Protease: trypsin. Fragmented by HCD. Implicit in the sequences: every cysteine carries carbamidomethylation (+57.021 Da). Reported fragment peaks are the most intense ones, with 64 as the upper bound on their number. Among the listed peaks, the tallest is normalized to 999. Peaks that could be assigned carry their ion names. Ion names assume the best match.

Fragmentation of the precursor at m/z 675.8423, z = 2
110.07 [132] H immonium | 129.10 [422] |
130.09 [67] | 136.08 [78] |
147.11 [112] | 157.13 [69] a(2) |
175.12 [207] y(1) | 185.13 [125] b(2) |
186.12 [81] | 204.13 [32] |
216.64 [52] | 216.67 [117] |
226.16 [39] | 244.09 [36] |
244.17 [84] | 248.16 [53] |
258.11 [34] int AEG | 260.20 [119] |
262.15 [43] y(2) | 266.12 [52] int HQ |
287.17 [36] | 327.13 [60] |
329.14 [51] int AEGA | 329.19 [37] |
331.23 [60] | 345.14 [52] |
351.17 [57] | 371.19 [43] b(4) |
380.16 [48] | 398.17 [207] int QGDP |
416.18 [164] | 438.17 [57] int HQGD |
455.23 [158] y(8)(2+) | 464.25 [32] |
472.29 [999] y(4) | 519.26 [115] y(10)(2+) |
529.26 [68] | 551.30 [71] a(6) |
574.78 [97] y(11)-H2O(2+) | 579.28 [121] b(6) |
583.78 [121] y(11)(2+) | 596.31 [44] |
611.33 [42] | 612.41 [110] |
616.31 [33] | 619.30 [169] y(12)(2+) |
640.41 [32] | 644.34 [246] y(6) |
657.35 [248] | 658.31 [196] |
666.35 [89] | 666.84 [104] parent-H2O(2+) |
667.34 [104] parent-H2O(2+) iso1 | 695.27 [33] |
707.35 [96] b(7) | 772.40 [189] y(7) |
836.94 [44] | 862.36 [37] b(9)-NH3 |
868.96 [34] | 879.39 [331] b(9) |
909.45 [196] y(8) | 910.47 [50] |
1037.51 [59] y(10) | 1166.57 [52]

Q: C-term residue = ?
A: The residue is arginine (R).

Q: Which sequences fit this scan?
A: IAEGAHQGDPLSR, probability 0.99

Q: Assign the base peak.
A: m/z: 472.29 | Ion: y(4) | Description: the last 4 residues (PLSR), charge 1+

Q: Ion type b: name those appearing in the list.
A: b2, b4, b6, b7 and b9.

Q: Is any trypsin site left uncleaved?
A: No site was missed.

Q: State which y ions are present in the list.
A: y1, y2, y4, y6, y7, y8, y10, y11 and y12.